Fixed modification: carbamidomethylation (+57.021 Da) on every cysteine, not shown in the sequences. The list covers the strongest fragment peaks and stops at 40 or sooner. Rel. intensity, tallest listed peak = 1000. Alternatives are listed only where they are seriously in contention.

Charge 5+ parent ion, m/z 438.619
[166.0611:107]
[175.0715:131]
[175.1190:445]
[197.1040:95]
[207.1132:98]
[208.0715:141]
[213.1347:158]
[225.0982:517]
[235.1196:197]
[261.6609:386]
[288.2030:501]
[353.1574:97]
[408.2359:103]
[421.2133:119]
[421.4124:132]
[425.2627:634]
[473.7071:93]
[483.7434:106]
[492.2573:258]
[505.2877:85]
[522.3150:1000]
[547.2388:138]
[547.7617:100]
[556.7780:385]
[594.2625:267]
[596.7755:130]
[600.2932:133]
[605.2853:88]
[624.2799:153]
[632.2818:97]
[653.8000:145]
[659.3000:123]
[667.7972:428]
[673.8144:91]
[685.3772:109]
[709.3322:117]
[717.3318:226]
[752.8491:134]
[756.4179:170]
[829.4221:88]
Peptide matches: {"SHQGEHERPEFVAYPHLR": 0.99}
Molecular formula: C97H141N31O28
Calculated monoisotopic mass: 2188.0562 Da
Intensity explained: 68%
Backbone bonds with an ion: 11 of 17
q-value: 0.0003
Organism: Equus caballus
Measured neutral mass: 2188.059 Da
Interpreted peaks:
| m/z | ion |
|---|---|
| 175.12 | y1 |
| 197.10 | a2 |
| 213.13 | y3++ |
| 225.10 | b2 |
| 235.12 | int PH |
| 261.66 | y4++ |
| 288.20 | y2 |
| 353.16 | b3 |
| 408.24 | y3-NH3 |
| 421.21 | y17^5 |
| 421.41 | y17^5 M+1 |
| 425.26 | y3 |
| 505.29 | y4-NH3 |
| 522.32 | y4 |
| 594.26 | b10++ |
| 667.80 | b11++ |
| 685.38 | y5 |
| 717.33 | b12++ |
| 752.85 | b13++ |
| 756.42 | y6 |

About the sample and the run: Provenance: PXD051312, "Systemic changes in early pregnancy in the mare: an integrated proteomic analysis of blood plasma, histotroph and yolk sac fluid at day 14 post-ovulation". The sample material stems from Equus caballus. The peptides result from digestion with trypsin. MS/MS fragmentation: HCD.